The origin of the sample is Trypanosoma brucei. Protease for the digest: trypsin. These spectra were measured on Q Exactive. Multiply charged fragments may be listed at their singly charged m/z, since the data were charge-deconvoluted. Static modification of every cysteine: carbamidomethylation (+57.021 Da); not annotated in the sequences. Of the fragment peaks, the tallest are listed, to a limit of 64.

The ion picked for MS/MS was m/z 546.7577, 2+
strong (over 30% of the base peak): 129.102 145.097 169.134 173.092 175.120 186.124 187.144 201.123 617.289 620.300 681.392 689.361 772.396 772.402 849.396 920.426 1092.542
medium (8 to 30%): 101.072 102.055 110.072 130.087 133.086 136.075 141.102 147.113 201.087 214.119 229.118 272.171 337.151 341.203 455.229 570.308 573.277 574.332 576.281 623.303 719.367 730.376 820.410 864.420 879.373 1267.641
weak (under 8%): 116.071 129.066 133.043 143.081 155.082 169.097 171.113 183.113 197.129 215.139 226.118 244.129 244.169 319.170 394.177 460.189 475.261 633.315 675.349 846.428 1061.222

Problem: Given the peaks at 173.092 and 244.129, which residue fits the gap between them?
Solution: The spacing of 71.037 matches alanine (A), whose residue mass is 71.037.

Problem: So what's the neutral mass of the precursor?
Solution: 1091.501 Da, calculated as (m/z − 1.00728) × 2.

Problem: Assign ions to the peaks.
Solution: {"175.120": "y1", "475.261": "y4", "574.332": "y5", "689.361": "y6", "849.396": "y7", "920.426": "y8", "173.092": "b2", "244.129": "b3", "155.082": "b2-18", "226.118": "b3-18", "145.097": "a2", "101.072": "imm Q", "133.043": "imm C(cam)"}

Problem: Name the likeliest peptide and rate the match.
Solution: TAACDVQATR - 99%